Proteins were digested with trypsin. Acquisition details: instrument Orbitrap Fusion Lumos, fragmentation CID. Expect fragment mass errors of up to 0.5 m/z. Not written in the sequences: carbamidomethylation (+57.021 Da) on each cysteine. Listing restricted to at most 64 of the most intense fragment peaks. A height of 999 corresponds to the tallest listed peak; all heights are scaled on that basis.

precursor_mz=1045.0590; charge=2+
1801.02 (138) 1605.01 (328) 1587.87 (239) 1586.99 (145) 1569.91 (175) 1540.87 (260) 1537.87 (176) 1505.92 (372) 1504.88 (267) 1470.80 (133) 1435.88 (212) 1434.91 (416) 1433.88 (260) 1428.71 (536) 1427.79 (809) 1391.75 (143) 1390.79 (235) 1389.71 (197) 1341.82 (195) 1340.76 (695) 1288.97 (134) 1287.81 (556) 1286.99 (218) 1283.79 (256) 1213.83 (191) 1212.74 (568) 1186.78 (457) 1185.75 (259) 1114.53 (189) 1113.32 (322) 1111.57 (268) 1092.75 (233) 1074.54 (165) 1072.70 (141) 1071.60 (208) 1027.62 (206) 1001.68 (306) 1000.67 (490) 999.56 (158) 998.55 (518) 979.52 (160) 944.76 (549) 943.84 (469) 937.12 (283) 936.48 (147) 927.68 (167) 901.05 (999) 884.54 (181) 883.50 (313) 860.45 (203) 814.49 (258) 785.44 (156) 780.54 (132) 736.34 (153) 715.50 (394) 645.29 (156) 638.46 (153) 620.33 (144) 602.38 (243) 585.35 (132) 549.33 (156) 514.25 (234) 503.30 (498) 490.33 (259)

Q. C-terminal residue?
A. Lysine, written K.

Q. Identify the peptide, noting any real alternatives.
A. TTPSVVAFTNAGEVLVGEVAK
Confidence in the match: 0.90

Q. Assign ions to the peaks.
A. {"y5": 503.30, "y6 +V": 602.38, "y7 +L": 715.50, "y8 +V": 814.49, "y10 +GE": 1000.67, "y12 +NA": 1185.75, "y14 +FT": 1433.88, "y15 +A": 1504.88, "b6": 585.35, "b16": 1586.99, "b7-H2O": 638.46, "b8-H2O": 785.44, "b15-NH3": 1470.80, "b16-NH3": 1569.91, "y11 or b11-H2O": 1071.60, "y10 M+1": 1001.68}

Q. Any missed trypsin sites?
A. It has none.

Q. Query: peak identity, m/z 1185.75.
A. m/z: 1185.75 | Ion: y12 | Description: the last 12 residues (NAGEVLVGEVAK), charge 1+

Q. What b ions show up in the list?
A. b6 and b16.